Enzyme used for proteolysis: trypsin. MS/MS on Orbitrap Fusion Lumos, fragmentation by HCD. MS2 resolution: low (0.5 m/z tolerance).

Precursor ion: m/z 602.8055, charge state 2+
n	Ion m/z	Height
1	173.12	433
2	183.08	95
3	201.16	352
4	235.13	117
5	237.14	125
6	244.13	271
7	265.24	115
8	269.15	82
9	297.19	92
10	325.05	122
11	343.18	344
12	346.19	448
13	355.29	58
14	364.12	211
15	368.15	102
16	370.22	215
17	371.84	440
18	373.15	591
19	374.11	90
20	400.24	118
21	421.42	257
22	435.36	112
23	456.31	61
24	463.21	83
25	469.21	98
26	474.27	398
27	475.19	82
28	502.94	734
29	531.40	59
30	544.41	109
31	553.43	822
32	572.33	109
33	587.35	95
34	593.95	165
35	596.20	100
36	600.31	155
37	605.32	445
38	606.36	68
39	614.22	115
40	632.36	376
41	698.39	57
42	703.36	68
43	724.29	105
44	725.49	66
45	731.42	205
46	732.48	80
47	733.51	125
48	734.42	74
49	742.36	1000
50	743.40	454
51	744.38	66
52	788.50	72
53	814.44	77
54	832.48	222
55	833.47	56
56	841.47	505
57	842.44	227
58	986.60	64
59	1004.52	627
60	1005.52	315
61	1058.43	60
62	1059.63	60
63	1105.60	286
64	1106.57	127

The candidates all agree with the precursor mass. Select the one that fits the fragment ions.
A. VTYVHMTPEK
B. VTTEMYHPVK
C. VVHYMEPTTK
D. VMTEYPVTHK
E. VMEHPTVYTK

The answer is A. Looking at matched b and y ions, we get 18 for A, 8 for B, 4 for C, 5 for D and 5 for E.

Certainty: 99%
Matched peaks: a(2)+ 173.12; b(2)-H2O+ 183.08; b(2)+ 201.16; b(3)-H2O+ 346.19; y(3)-H2O+ 355.29; b(3)+ 364.12; y(6)++ 371.84; y(3)+ 373.15; y(3)+ iso1 374.11; y(7)++ 421.42; a(4)+ 435.36; y(4)-H2O+ 456.31; b(4)+ 463.21; y(4)+ 474.27; y(4)+ iso1 475.19; y(8)++ 502.94; y(9)-H2O++ 544.41; y(9)++ 553.43; a(5)+ 572.33; y(5)-H2O+ 587.35; parent-H2O++ 593.95; b(5)+ 600.31; y(5)+ 605.32; y(5)+ iso1 606.36; a(6)+ 703.36; b(6)+ 731.42; b(6)+ iso1 732.48; y(6)+ 742.36; y(6)+ iso1 743.40; b(7)-H2O+ 814.44; b(7)+ 832.48; b(7)+ iso1 833.47; y(7)+ 841.47; y(7)+ iso1 842.44; y(8)-H2O+ 986.60; y(8)+ 1004.52; y(8)+ iso1 1005.52; b(9)+ 1058.43; y(9)+ 1105.60; y(9)+ iso1 1106.57